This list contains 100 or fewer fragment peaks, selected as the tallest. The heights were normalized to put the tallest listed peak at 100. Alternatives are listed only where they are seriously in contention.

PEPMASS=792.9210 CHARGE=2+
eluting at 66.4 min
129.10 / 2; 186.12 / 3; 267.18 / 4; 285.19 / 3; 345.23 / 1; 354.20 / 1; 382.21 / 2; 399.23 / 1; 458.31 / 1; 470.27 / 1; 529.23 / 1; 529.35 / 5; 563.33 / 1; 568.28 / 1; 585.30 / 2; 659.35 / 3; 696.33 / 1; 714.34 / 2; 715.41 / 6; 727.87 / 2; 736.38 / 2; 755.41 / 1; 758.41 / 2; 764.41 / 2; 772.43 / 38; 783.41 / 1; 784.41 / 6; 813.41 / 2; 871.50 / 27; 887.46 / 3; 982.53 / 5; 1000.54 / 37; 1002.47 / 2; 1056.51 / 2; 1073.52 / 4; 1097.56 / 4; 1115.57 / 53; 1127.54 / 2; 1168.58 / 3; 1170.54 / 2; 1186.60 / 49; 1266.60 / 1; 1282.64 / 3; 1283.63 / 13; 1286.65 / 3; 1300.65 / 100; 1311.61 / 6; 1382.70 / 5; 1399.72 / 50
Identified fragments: nothing assigned
Possible sequences: none found

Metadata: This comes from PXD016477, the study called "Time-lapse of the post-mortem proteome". Material from Mus musculus was analysed. Sample conditions: strain: CBB6F1; material: mandible (dentary); genotype: wild type; treatment: post-mortem at 21 °C; time: 24 h post-mortem. Enzyme used for proteolysis: trypsin. The measurements were made on Q Exactive.